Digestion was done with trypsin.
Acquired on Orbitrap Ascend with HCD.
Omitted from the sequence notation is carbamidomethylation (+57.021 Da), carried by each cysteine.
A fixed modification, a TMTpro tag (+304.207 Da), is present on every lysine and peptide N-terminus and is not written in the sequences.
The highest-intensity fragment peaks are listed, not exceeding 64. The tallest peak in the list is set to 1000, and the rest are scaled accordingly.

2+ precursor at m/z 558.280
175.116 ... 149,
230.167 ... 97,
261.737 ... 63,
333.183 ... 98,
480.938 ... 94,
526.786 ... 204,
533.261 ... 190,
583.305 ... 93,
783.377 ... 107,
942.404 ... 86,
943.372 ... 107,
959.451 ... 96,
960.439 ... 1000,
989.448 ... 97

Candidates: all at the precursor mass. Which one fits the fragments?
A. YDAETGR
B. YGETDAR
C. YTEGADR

Answer: A (YDAETGR).

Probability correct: 90%
Fragment matches:
ion	m/z
y1+ +R	175.116
y3+ +TG	333.183
y5+ +AE	533.261
b2+ +YD	583.305
b4+ +AE	783.377